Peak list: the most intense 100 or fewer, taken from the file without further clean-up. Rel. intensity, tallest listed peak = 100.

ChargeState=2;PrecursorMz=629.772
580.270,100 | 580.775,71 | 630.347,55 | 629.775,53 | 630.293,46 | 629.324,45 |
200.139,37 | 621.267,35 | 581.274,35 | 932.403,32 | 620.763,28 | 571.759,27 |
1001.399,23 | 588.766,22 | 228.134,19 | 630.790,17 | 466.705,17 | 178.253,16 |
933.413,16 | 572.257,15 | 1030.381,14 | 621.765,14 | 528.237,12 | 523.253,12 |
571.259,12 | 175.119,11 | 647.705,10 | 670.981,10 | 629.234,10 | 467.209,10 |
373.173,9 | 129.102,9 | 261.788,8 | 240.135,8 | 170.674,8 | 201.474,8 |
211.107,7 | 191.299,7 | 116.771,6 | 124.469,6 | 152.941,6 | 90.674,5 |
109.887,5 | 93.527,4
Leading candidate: EKDTENM[Oxidation]GYR
Conf.: 0.90
Modified residues: oxidation on M7 | Formula: C50H79N15O21S | Theoretical neutral mass: 1257.5296 Da | Share of listed intensity explained: 20% | Bond coverage: 3 of 9 | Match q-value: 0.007 | Observed mass: 1257.529 Da | Order not fixed by the main ion series: E1-K2, T4-Y9
Identified fragments: parent^2 (629.775), parent-NH3^2 (621.267), parent-H2O^2 (620.763), y_8 (1001.399), parent-NH3^2+i (621.765), y_1 (175.119), b_3 (373.173), b_2-H2O (240.135)

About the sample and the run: Experimental condition: organism: Saccharomyces cerevisiae. Protease: trypsin. The method of fragmentation was HCD.